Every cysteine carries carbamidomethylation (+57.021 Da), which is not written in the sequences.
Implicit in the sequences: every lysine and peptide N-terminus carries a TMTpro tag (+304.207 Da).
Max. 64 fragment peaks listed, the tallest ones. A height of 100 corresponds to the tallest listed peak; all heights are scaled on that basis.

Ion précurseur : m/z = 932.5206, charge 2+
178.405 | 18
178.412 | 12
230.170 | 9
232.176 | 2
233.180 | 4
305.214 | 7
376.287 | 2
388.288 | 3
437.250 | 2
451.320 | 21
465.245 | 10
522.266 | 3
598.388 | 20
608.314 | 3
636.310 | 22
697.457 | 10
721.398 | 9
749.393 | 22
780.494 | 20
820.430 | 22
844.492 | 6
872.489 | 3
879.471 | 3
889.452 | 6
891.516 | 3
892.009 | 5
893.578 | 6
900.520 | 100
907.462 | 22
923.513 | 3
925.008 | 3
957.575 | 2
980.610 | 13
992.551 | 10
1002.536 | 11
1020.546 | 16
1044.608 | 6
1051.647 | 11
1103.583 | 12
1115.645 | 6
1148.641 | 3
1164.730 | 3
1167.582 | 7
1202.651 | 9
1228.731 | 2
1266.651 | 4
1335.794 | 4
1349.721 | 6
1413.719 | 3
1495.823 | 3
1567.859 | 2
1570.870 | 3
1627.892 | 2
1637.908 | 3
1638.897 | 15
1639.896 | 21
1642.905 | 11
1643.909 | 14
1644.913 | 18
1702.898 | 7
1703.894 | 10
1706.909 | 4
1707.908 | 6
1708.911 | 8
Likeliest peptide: CGNIASIM(+15.99)VFK [0.99]
Mods: oxidation on M8
Calculated monoisotopic mass: 1863.0244 Da
Precursor error: +1.2 ppm
Matched intensity: 69%
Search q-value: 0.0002
Protein match: Serine/threonine-protein phosphatase 6 catalytic subunit (PPP6C, O00743)
Species: Homo sapiens
Measured neutral mass: 1863.027 Da
Order not fixed by the main ion series: none
Labelled peaks: 900.520 is precursor-CH4SO++; 820.430 is b5; 636.310 is b3; 907.462 is b6; 749.393 is b4; 451.320 is y1; 598.388 is y2; 780.494 is y4-CH4SO; 1020.546 is b7; 980.610 is y6-CH4SO; 1103.583 is b8-CH4SO; 1051.647 is y7-CH4SO; 1002.536 is b7-H2O; 992.551 is a7; 697.457 is y3; 465.245 is b1; 721.398 is a4; 1202.651 is b9-CH4SO; 305.214 is tag ion; 1167.582 is b8; 844.492 is y4; 1044.608 is y6; 889.452 is b6-H2O; 893.578 is y5-CH4SO; 1349.721 is b10-CH4SO; 1115.645 is y7; 1335.794 is y10-CH4SO; 1266.651 is b9; 1413.719 is b10; 522.266 is b2; 1164.730 is y8-CH4SO; 923.513 is precursor-H2O++; 608.314 is a3; 879.471 is a6; 437.250 is a1; 957.575 is y5; 1228.731 is y8

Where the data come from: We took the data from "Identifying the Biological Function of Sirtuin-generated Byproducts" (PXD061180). Organism(s): Homo sapiens. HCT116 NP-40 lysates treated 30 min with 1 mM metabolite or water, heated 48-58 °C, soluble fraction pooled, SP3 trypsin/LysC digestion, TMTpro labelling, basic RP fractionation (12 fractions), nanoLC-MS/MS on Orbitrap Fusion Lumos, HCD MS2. Proteins were cut into peptides with trypsin. Spectra from Orbitrap Fusion Lumos, fragmentation method HCD.